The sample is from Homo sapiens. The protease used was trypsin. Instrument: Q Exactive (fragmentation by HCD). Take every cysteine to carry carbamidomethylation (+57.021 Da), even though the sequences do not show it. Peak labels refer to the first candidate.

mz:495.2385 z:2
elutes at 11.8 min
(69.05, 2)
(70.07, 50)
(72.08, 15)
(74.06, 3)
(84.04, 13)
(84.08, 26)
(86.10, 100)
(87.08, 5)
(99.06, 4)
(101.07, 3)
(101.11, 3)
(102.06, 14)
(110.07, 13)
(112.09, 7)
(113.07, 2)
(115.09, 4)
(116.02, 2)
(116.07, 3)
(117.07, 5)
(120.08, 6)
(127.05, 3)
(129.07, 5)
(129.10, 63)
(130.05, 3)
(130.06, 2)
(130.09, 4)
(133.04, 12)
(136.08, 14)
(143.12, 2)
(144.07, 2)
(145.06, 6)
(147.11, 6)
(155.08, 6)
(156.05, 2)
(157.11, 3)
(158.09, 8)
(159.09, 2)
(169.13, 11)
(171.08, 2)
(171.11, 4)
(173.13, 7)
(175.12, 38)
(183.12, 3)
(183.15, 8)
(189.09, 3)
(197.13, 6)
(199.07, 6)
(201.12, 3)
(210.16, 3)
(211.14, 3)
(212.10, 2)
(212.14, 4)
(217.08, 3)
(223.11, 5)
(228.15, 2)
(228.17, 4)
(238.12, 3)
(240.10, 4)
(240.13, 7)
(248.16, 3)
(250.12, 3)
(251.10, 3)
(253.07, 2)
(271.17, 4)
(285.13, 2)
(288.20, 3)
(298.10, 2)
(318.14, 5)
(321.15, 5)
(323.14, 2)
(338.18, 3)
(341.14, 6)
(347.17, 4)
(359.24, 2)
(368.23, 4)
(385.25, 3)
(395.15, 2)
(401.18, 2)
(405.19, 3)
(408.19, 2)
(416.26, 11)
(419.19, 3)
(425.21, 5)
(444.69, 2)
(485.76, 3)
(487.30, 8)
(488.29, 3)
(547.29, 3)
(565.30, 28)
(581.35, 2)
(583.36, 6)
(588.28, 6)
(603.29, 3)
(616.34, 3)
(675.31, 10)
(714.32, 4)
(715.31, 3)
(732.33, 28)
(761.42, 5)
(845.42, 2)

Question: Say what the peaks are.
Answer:
| m/z | ion |
|---|---|
| 86.10 | immonium L/I |
| 112.09 | immonium R-NH3 |
| 117.07 | a2 |
| 127.05 | b2-H2O |
| 136.08 | immonium Y |
| 145.06 | b2 |
| 157.11 | y1-H2O |
| 158.09 | y1-NH3 |
| 175.12 | y1 |
| 240.13 | b3-H2O |
| 321.15 | y2-NH3 |
| 338.18 | y2 |
| 408.19 | y3-NH3 |
| 425.21 | y3 |
| 588.28 | y4 |
| 675.31 | y5 |
| 714.32 | y6-H2O |
| 715.31 | y6-NH3 |
| 732.33 | y6 |
| 845.42 | y7 |

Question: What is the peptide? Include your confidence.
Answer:
* GSLGSYSYR, probability 0.99

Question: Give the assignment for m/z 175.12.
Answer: That peak, m/z 175.12, is y1: the last residue (R), charge 1+.

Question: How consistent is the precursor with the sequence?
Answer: The error is +1.0 ppm relative to the theoretical m/z of 495.2380.